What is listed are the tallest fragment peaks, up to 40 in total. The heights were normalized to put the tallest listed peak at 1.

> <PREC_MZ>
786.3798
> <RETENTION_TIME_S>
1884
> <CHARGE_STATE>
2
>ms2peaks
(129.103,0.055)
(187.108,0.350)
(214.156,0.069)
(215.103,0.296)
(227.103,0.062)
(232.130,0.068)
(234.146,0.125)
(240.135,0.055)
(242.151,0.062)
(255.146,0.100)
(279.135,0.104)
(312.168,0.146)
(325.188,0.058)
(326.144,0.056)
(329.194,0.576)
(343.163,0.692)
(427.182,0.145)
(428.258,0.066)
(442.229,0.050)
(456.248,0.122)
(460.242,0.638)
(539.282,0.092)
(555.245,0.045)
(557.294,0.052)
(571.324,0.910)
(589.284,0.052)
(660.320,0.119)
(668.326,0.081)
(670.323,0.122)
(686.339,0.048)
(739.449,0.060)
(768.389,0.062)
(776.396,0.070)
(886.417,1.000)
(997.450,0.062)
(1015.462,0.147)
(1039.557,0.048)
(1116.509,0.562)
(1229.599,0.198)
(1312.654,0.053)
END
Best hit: DVQITEPEAEPESK, probability 99%
Modified residues: none
Formula: C66H106N16O28
Theoretical neutral mass: 1570.7362 Da
Error: +5.6 ppm
Source protein: Rab11 family-interacting protein 1 (RAB11FIP1, Q6WKZ4)
Location: 507-520
Neutral mass: 1570.745 Da
Residues whose order the peaks leave open: D1-V2, P7-E8, P11-E12, S13-K14
What each peak is:
  129.103 y1-H2O
  187.108 a2
  214.156 int(QI-CO)
  215.103 b2
  227.103 int(EP)
  234.146 y2
  242.151 int(QI)
  343.163 b3
  427.182 int(EPEA)
  442.229 y4-H2O
  456.248 b4
  460.242 y4
  539.282 b5-H2O
  557.294 b5
  589.284 y5
  660.320 y6
  668.326 b6-H2O
  670.323 y12-H2O(2+)
  686.339 b6
  886.417 y8
  997.450 y9-H2O
  1015.462 y9
  1116.509 y10
  1229.599 y11

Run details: Taxonomy: Homo sapiens. Tandem mass spectra were obtained by HCD.